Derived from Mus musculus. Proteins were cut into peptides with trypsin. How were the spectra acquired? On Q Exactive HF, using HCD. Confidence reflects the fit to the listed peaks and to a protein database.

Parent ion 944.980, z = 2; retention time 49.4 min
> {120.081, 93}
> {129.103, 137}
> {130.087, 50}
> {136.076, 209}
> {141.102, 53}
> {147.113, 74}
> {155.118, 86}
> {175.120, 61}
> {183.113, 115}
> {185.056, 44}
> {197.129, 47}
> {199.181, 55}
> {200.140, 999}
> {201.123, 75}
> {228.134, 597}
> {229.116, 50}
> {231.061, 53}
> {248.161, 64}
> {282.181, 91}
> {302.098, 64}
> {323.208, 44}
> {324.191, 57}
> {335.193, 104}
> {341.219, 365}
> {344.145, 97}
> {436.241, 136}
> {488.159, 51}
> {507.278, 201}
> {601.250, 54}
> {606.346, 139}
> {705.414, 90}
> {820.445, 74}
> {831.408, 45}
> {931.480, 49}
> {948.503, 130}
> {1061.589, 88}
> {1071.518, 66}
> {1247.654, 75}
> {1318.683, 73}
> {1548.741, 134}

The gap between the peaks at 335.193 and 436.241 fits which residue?
The gap equals 101.048 and corresponds to threonine (T), which has a residue mass of 101.048.

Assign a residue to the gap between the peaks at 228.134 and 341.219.
The separation is 113.085, consistent with leucine or isoleucine (L/I) at residue mass 113.084.

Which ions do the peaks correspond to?
y1 +K = 147.113, y2 +T = 248.161, y3 +S = 335.193, y4 +T = 436.241, y5 +A = 507.278, y6 +V = 606.346, y7 +V = 705.414, y8 +D = 820.445, y9 +Q = 948.503, y10 +I = 1061.589, y12 +GE = 1247.654, y13 +A = 1318.683, y15 +N[Deamidated]D = 1548.741, y16(2+) +I = 831.408, b2 +NL = 228.134, b3 +I = 341.219, y1-18 = 129.103, y1-17 = 130.087, y9-17 = 931.480, b3-18 = 323.208, b3-17 = 324.191, a2 = 200.140, int. IN[Deamidated]-28 = 201.123, int. IN[Deamidated] = 229.116, int. N[Deamidated]D = 231.061, int. N[Deamidated]DA = 302.098, int. IN[Deamidated]D = 344.145

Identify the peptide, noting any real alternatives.
NLIN[Deamidated]DAGEIQDVVATSTK
Confidence: 95%
Competing matches: none

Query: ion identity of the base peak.
The signal at m/z 200.140 corresponds to a2, namely the first 2 residues (NL), charge 1+, minus CO.